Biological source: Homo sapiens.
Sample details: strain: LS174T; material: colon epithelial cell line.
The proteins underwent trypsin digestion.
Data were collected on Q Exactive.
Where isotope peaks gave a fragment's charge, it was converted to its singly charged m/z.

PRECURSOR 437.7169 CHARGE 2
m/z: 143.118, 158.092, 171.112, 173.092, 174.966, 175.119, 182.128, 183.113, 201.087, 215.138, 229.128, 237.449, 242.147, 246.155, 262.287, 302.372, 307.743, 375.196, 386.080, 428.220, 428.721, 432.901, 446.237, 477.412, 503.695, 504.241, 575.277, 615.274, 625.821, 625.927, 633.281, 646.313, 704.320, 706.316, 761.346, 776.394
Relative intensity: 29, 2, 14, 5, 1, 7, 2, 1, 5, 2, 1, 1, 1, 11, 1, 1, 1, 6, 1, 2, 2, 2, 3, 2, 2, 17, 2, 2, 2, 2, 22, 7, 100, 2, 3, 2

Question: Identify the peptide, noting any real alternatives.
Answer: AVAEEEAR 0.99

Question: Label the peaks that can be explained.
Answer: a2 = 143.12, y1-NH3 = 158.09, b2 = 171.11, int AE-CO = 173.09, y1 = 175.12, int AE = 201.09, y2-NH3 = 229.13, b3 = 242.15, y2 = 246.16, y3 = 375.20, y4 = 504.24, y5-H2O = 615.27, y5 = 633.28, y6 = 704.32

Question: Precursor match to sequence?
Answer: Calculation gives m/z 437.7169, hence an error of 0.0 ppm.